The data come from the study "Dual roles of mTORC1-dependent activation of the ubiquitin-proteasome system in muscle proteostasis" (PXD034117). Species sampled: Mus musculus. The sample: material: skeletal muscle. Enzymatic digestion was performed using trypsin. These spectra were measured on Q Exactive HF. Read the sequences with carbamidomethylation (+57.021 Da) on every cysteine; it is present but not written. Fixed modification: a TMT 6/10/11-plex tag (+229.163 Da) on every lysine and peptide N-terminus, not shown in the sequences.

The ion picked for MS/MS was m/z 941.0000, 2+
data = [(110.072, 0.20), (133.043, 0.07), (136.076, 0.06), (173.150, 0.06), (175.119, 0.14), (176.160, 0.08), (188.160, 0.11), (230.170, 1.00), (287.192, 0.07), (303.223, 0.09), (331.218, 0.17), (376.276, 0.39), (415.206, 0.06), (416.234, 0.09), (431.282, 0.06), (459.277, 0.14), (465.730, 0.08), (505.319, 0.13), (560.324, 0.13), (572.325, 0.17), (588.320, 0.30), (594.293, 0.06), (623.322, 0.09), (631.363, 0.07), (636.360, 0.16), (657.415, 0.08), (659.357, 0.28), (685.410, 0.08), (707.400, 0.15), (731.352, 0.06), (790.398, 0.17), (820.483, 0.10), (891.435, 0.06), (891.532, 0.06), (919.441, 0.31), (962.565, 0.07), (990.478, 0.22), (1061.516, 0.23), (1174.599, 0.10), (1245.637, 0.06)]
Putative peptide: TQEAMEAALAMEK
Assignment confidence: 99%
Modified residues: only the fixed ones; Theoretical neutral mass: 1879.9789 Da; Error: +3.5 ppm; Explained intensity: 71%; Cleavages seen: 12 of 12; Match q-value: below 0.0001; Neutral mass: 1879.985 Da; Residues the ladder does not order: none
Peak labels:
230.170  whole tag
303.223  a1
331.218  b1
376.276  y1
431.282  a2
459.277  b2
505.319  y2
560.324  a3
588.320  b3
631.363  a4
636.360  y3
659.357  b4
707.400  y4
790.398  b5
820.483  y5
919.441  b6
990.478  b7
1061.516  b8
1174.599  b9
1245.637  b10